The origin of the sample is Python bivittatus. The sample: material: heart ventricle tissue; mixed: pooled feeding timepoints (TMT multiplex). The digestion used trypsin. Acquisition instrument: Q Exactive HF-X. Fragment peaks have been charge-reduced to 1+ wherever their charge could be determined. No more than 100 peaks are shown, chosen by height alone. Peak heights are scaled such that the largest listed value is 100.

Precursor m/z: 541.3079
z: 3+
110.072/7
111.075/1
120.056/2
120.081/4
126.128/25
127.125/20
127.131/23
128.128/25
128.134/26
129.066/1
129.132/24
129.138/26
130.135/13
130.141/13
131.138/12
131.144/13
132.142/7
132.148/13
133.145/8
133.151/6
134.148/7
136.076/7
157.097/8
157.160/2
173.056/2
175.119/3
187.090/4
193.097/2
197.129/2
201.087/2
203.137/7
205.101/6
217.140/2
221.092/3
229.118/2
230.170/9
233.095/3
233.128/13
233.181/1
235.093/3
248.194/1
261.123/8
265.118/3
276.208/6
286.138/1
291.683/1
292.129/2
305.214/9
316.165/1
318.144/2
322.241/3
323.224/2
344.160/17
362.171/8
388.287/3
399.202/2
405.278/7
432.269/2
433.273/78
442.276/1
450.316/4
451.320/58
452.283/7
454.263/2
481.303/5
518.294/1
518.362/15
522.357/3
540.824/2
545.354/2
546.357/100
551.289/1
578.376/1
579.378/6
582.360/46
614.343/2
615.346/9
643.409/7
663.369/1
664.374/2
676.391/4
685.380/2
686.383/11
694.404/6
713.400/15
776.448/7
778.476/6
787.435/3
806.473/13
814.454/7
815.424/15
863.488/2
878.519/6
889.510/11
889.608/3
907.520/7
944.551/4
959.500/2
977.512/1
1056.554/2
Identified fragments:
m/z 451.32: y(1) +K(tmtpro)
m/z 522.36: y(2) +A
m/z 579.38: y(3) +G
m/z 694.40: y(4) +D
m/z 452.28: b(1) +(tmtpro)-F
m/z 615.35: b(2) +Y
m/z 686.38: b(3) +A
m/z 815.42: b(4) +E
m/z 676.39: y(4)-H2O
m/z 787.44: a(4)
m/z 120.08: imm. F
m/z 136.08: imm. Y
m/z 305.21: intact tag
m/z 126.13: reporter ion
m/z 127.13: reporter ion
m/z 127.13: reporter ion
m/z 128.13: reporter ion
m/z 128.13: reporter ion
m/z 129.13: reporter ion
m/z 129.14: reporter ion
m/z 130.14: reporter ion
m/z 130.14: reporter ion
m/z 131.14: reporter ion
m/z 131.14: reporter ion
m/z 132.14: reporter ion
m/z 132.15: reporter ion
m/z 133.15: reporter ion
m/z 133.15: reporter ion
m/z 134.15: reporter ion
Top hit: (tmtpro)-FYAEIDGAK(tmtpro)
Certainty: very high
Modifications: a TMTpro tag on the N-terminus and a TMTpro tag on K9; Calculated monoisotopic mass: 1620.9009 Da; Precursor error: +0.6 ppm; Matched intensity: 44%; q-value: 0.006; Protein match: Laminin subunit alpha-4 (LAMA4, A0A9F2R0Q6); Residues: 563-571; Neutral mass: 1620.902 Da; Order not fixed by the main ion series: none